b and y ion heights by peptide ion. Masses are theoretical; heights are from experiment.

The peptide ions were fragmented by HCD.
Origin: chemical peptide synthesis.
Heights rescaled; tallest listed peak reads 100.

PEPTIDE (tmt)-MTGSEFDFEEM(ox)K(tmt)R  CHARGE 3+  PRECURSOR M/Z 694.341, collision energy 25
175.119 (I=14) (y_1)
266.692 (I=5) (y_2++)
340.210 (I=10) (y_3++)
361.211 (I=19) (b_1)
404.731 (I=25) (y_4++)
462.258 (I=6) (b_2)
542.787 (I=100) (y_6++)
600.300 (I=3) (y_7++)
606.312 (I=4) (b_4)
735.354 (I=22) (b_5)
810.382 (I=6) (y_11++)
860.906 (I=14) (y_12++)
882.423 (I=6) (b_6)
953.952 (I=14) (b_12++)
997.450 (I=74) (b_7)
1144.518 (I=4) (b_8)
1273.561 (I=9) (b_9)
1402.603 (I=4) (b_10)

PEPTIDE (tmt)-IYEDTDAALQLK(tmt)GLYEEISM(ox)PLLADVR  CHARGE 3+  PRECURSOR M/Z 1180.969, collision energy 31
175.119 (I=5) (y_1)
274.187 (I=41) (y_2)
343.254 (I=8) (b_1)
506.318 (I=3) (b_2)
635.360 (I=3) (b_3)
750.387 (I=8) (b_4)
783.472 (I=5) (y_7)
910.514 (I=10) (b_12++)
939.025 (I=3) (b_13++)
966.462 (I=10) (b_6)
995.567 (I=8) (b_14++)
1077.098 (I=5) (b_15++)
1108.536 (I=3) (b_8)
1141.620 (I=5) (b_16++)
1160.643 (I=100) (y_18++)
1206.141 (I=5) (b_17++)
1262.683 (I=5) (b_18++)
1288.222 (I=3) (y_21++)
1634.359 (I=3) (b_25++)

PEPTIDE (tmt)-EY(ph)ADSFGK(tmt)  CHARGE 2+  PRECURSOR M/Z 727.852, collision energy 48
359.213 (I=100) (b_1)
376.276 (I=49) (y_1)
433.297 (I=48) (y_2)
580.366 (I=20) (y_3)
602.242 (I=26) (b_2)
667.398 (I=34) (y_4)
673.280 (I=11) (b_3)
782.425 (I=9) (y_5)
788.307 (I=45) (b_4)
853.462 (I=4) (y_6)
875.339 (I=9) (b_5)

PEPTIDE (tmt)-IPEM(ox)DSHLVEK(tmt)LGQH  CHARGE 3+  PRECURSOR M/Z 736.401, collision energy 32
156.077 (I=100) (y_1)
284.135 (I=2) (y_2)
341.157 (I=19) (y_3)
343.254 (I=63) (b_1)
406.253 (I=6) (y_5++)
454.241 (I=17) (y_4)
470.774 (I=6) (y_6++)
520.309 (I=7) (y_7++)
528.255 (I=54) (b_7++)
569.350 (I=9) (b_3)
576.851 (I=17) (y_8++)
584.797 (I=28) (b_8++)
634.331 (I=13) (b_9++)
645.380 (I=11) (y_9++)
688.896 (I=33) (y_10++)
698.853 (I=9) (b_10++)
716.385 (I=4) (b_4)
811.499 (I=19) (y_5)
831.412 (I=20) (b_5)
877.482 (I=15) (b_11++)
918.444 (I=17) (b_6)
932.975 (I=22) (y_14++)
934.024 (I=15) (b_12++)
940.541 (I=31) (y_6)
962.534 (I=7) (b_13++)
1026.564 (I=19) (b_14++)
1039.610 (I=39) (y_7)
1055.503 (I=6) (b_7)
1152.694 (I=17) (y_8)

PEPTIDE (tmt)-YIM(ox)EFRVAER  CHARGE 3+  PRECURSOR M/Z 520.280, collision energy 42
175.119 (I=75) (y_1)
304.162 (I=4) (y_2)
315.688 (I=3) (y_5++)
375.199 (I=26) (y_3)
389.222 (I=100) (y_6++)
393.234 (I=50) (b_1)
453.743 (I=6) (y_7++)
474.267 (I=40) (y_4)
506.318 (I=40) (b_2)
543.286 (I=3) (b_6++)
583.803 (I=1) (y_9++)
628.339 (I=1) (b_8++)
653.353 (I=3) (b_3)
782.396 (I=3) (b_4)
1085.565 (I=3) (b_6)

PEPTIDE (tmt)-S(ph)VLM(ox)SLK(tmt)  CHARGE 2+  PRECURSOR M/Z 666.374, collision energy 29
362.217 (I=2) (y_4++)
376.276 (I=100) (y_1)
397.169 (I=95) (b_1)
418.759 (I=2) (y_5++)
489.360 (I=29) (y_2)
496.237 (I=13) (b_2)
576.392 (I=96) (y_3)
609.321 (I=51) (b_3)
723.427 (I=27) (y_4)
756.356 (I=17) (b_4)
836.511 (I=25) (y_5)
843.388 (I=3) (b_5)
935.580 (I=22) (y_6)
956.473 (I=4) (b_6)

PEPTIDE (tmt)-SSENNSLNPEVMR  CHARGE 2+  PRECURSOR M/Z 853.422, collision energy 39
175.119 (I=100) (y_1)
306.159 (I=23) (y_2)
317.202 (I=52) (b_1)
404.234 (I=27) (b_2)
405.228 (I=60) (y_3)
533.277 (I=32) (b_3)
534.270 (I=7) (y_4)
587.288 (I=1) (y_10++)
631.323 (I=49) (y_5)
647.320 (I=25) (b_4)
745.366 (I=15) (y_6)
761.363 (I=29) (b_5)
848.395 (I=42) (b_6)
858.450 (I=11) (y_7)
945.482 (I=15) (y_8)
961.479 (I=24) (b_7)
1059.525 (I=13) (y_9)
1075.522 (I=45) (b_8)
1173.568 (I=19) (y_10)
1301.617 (I=7) (b_10)
1302.611 (I=9) (y_11)
1389.643 (I=11) (y_12)
1400.686 (I=2) (b_11)
1531.726 (I=8) (b_12)

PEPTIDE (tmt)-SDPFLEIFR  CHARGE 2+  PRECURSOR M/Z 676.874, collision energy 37
175.119 (I=32) (y_1)
317.202 (I=10) (b_1)
322.187 (I=5) (y_2)
432.229 (I=100) (b_2)
435.271 (I=19) (y_3)
529.282 (I=6) (b_3)
564.314 (I=2) (y_4)
676.350 (I=22) (b_4)
789.434 (I=14) (b_5)
824.466 (I=1) (y_6)
918.477 (I=29) (b_6)
921.519 (I=88) (y_7)
1031.561 (I=6) (b_7)
1036.546 (I=2) (y_8)
1178.630 (I=2) (b_8)

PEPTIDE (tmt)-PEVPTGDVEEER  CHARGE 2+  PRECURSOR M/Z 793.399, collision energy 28
175.119 (I=50) (y_1)
304.162 (I=63) (y_2)
327.223 (I=2) (b_1)
433.204 (I=25) (y_3)
456.266 (I=94) (b_2)
555.334 (I=100) (b_3)
562.247 (I=3) (y_4)
652.387 (I=2) (b_4)
661.315 (I=75) (y_5)
753.434 (I=5) (b_5)
776.342 (I=2) (y_6)
810.456 (I=3) (b_6)
833.364 (I=3) (y_7)
925.483 (I=43) (b_7)
934.411 (I=2) (y_8)
1024.551 (I=5) (b_8)
1031.464 (I=48) (y_9)
1130.532 (I=14) (y_10)
1153.594 (I=8) (b_9)
1259.575 (I=2) (y_11)
1282.636 (I=10) (b_10)
1411.679 (I=6) (b_11)

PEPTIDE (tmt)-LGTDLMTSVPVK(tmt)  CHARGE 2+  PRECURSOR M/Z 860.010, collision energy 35
343.254 (I=15) (b_1)
376.276 (I=35) (y_1)
400.276 (I=6) (b_2)
475.344 (I=3) (y_2)
501.323 (I=5) (b_3)
572.397 (I=100) (y_3)
616.350 (I=49) (b_4)
671.465 (I=9) (y_4)
729.434 (I=18) (b_5)
758.497 (I=9) (y_5)
961.523 (I=11) (b_7)
990.586 (I=8) (y_7)
1048.555 (I=24) (b_8)
1103.670 (I=12) (y_8)
1147.623 (I=23) (b_9)
1218.697 (I=3) (y_9)
1244.676 (I=1) (b_10)
1319.744 (I=1) (y_10)
1343.744 (I=5) (b_11)
1376.766 (I=6) (y_11)

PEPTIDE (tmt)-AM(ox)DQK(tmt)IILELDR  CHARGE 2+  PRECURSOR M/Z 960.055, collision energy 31
175.119 (I=100) (y_1)
290.146 (I=5) (y_2)
301.207 (I=13) (b_1)
403.230 (I=28) (y_3)
532.273 (I=10) (y_4)
563.270 (I=28) (b_3)
637.881 (I=3) (b_7++)
645.357 (I=13) (y_5)
678.924 (I=79) (y_9++)
694.423 (I=3) (b_8++)
736.438 (I=10) (y_10++)
758.441 (I=10) (y_6)
758.944 (I=5) (b_9++)
809.955 (I=3) (y_11++)
815.486 (I=5) (b_10++)
871.525 (I=8) (y_7)
873.000 (I=26) (b_11++)
1048.586 (I=5) (b_5)
1161.670 (I=5) (b_6)
1228.783 (I=8) (y_8)
1274.754 (I=5) (b_7)
1356.841 (I=36) (y_9)
1471.868 (I=8) (y_10)
1516.881 (I=8) (b_9)
1744.992 (I=23) (b_11)

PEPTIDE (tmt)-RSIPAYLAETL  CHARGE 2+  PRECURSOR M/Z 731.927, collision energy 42
132.102 (I=20) (y_1)
233.150 (I=31) (y_2)
377.742 (I=46) (b_5++)
386.271 (I=11) (b_1)
459.274 (I=100) (b_6++)
473.303 (I=9) (b_2)
515.816 (I=61) (b_7++)
551.335 (I=27) (b_8++)
586.387 (I=10) (b_3)
615.856 (I=7) (b_9++)
683.440 (I=2) (b_4)
754.477 (I=32) (b_5)
917.541 (I=37) (b_6)
1030.625 (I=7) (b_7)
1101.662 (I=4) (b_8)
1230.704 (I=3) (b_9)

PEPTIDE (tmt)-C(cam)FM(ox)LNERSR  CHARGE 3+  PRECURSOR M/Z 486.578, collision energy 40
175.119 (I=39) (y_1)
209.630 (I=23) (y_3++)
262.151 (I=25) (y_2)
274.151 (I=6) (y_4++)
331.172 (I=9) (y_5++)
387.714 (I=13) (y_6++)
390.201 (I=100) (b_1)
418.252 (I=6) (y_3)
537.269 (I=84) (b_2)
547.295 (I=3) (y_4)
661.338 (I=6) (y_5)
684.305 (I=9) (b_3)
774.422 (I=4) (y_6)